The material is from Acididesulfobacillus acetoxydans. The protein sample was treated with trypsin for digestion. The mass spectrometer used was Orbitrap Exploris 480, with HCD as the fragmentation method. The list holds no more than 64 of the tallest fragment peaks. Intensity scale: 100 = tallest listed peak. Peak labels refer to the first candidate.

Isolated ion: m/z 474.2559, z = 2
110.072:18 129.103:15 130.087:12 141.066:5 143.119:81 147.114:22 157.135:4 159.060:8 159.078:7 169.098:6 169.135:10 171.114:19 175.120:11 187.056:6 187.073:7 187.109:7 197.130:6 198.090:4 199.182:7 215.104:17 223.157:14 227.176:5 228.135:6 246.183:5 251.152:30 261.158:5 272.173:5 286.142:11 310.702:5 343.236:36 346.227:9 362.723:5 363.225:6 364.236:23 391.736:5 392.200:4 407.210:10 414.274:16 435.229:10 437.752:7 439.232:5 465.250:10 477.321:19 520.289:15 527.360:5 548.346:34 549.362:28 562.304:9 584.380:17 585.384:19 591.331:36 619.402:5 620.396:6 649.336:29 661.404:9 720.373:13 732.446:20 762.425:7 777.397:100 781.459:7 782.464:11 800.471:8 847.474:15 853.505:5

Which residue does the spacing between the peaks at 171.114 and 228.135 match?
The distance between the peaks is 57.021, which fits the residue mass of glycine (G), 57.021.

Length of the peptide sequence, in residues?
9 residues in total.

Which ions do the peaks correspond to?
m/z 143.119: a2
m/z 171.114: b2
m/z 175.120: y1
m/z 228.135: b3
m/z 407.210: y3
m/z 465.250: precursor-H2O++
m/z 520.289: y4
m/z 591.331: y5
m/z 720.373: y6
m/z 777.397: y7

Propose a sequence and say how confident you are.
#1 GIGEALTMR (very strong)
Another precursor seems to contribute: HLIIAAGGTGLAPVK, 3+, precursor 473.29. Ions: y1 147.114, y2 246.183, b2 251.152, y3 343.236, b3 364.236, y4 414.274, b4 477.321, y5 527.360, y6 584.380